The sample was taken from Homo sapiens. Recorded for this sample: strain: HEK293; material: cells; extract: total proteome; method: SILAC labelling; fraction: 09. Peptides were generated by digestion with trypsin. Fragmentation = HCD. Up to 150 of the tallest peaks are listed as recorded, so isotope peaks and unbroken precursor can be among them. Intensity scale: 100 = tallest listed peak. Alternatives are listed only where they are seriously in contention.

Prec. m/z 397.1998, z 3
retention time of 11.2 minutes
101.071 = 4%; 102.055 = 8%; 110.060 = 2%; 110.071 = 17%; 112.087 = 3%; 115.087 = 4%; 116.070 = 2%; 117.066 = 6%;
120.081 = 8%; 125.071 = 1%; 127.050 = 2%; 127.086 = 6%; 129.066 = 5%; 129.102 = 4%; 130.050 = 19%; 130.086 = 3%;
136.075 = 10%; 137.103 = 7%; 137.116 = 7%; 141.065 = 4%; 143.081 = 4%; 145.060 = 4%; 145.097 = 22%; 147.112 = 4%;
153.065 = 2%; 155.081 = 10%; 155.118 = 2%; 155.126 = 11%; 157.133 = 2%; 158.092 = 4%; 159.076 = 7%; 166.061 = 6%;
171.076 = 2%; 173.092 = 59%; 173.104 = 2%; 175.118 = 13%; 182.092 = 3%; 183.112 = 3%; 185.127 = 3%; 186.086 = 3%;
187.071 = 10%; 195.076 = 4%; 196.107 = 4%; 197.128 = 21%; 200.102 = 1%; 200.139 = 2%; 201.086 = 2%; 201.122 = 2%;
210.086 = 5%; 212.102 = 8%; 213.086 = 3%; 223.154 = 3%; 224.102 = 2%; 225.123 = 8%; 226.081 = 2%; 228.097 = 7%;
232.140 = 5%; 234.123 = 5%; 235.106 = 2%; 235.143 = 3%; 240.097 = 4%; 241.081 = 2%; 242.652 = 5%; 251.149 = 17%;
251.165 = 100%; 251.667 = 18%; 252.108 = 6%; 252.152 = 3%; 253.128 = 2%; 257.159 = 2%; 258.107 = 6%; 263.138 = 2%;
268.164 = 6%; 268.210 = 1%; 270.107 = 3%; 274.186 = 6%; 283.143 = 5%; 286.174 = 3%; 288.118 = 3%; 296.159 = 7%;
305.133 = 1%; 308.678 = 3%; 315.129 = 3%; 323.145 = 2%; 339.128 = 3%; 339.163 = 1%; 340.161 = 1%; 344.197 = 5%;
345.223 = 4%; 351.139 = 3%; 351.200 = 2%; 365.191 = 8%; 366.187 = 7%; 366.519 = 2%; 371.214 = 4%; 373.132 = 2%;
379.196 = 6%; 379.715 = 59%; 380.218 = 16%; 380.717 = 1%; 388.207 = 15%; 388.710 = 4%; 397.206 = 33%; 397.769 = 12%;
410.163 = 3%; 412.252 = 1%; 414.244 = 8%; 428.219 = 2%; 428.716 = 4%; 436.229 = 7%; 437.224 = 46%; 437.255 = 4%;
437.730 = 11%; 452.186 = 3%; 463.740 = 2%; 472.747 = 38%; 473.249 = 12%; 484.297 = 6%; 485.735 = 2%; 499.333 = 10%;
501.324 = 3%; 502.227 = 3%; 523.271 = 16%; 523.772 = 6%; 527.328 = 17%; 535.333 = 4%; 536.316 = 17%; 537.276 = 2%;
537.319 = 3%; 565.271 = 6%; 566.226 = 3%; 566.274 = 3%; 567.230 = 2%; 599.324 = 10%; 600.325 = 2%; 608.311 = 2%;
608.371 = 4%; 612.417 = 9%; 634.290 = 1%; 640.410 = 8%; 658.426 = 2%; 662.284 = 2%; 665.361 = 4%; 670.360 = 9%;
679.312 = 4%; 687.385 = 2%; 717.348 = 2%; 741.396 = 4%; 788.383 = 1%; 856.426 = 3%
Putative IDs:
* GSTADAADLRGR - confident
Theoretical neutral mass: 1188.5847 Da
Matched intensity: 41%
Backbone bonds with an ion: 9 of 11
Source protein: Serine/threonine-protein phosphatase 6 regulatory ankyrin repeat subunit C (ANKRD52, Q8NB46)
Order taken from the database: G1-S2, L9-R10
Fragment annotation: Imm-R-NH3 = 112.087, a2 = 117.066, b2-H2O = 127.050, b2 = 145.060, y1-NH3 = 158.092, y1 = 175.118, b3-H2O = 228.097, y2 = 232.140, y4-NH3++ = 242.652, y4++ = 251.165, y4++ isotope = 251.667, ADA internal = 258.107, TAD-H2O internal = 270.107, TAD internal = 288.118, y5++ = 308.678, y6++ = 344.197, y3-NH3 = 371.214, DAAD internal = 373.132, y7++ = 379.715, y7++ isotope = 380.218, y7++ 2nd isotope = 380.717, y8-H2O++ = 428.219, y8-NH3++ = 428.716, y8++ = 437.224, y8++ isotope = 437.730, y9-H2O++ = 463.740, y9++ = 472.747, y9++ isotope = 473.249, y4-NH3 = 484.297, y4 = 501.324, y10++ = 523.271, y10++ isotope = 523.772, y5-NH3 = 599.324, y5-NH3 isotope = 600.325, y6-NH3 = 670.360, y6 = 687.385, y7-NH3 = 741.396, y8-NH3 = 856.426